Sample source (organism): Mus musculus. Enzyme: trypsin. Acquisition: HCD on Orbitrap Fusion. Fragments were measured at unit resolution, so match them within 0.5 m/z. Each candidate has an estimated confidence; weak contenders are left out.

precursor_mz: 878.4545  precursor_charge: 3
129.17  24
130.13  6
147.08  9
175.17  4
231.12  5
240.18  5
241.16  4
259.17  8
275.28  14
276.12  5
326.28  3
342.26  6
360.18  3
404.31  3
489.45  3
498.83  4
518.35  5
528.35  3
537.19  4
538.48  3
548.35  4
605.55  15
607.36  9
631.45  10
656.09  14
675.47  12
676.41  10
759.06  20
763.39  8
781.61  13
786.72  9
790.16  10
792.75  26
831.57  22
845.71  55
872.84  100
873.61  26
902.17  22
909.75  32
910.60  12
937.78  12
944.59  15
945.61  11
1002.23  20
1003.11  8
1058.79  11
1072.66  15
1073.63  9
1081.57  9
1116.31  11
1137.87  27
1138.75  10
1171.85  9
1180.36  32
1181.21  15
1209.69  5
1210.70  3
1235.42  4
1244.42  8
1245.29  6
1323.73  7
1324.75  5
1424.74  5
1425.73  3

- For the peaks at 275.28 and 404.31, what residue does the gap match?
  Observed 129.03, residue mass 129.04, matched to glutamate (E).

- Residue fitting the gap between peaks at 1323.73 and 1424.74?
  Peak-to-peak difference 101.01; matches threonine (T), residue mass 101.05.

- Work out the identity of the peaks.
  precursor-H2O^3 = 872.84 | b15^2 = 845.71 | b21^2 = 1180.36 | y16-H2O^2 = 909.75 | y20^2 = 1137.87 | y21^3 = 792.75 | y1-H2O = 129.17 | y7 = 831.57 | b16^2 = 902.17 | y20^3 = 759.06 | b18^2 = 1002.23 | y8 = 944.59 | y9 = 1072.66 | y10^2 = 605.55 | y11^2 = 656.09 | y2 = 275.28 | b14^2 = 781.61 | b17^2 = 937.78 | y8 M+1 = 945.61 | b19^2 = 1058.79 | y5 = 631.45 | y1 = 147.08 | y9 M+1 = 1073.63 | b2 = 259.17 | b22^2 = 1244.42 | b12 = 1323.73 | b3-H2O = 342.26 | b12 M+1 = 1324.75 | a2 = 231.12 | y10 = 1209.69 | b13 = 1424.74 | y4 = 518.35 | y9^2 = 537.19 | b22-H2O^2 = 1235.42 | b13 M+1 = 1425.73 | y3 = 404.31 | y10 M+1 = 1210.70 | b3 = 360.18

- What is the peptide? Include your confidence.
  EETPGQRPVVTETHQLAELNEKK
Chance of being right: 99%
Other possibilities: -

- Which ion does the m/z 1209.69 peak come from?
  The ion observed at m/z 1209.69 is y10. It represents the last 10 residues (HQLAELNEKK), charge 1+.

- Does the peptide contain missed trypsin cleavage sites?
  No cut occurred after K22, so the count is 1.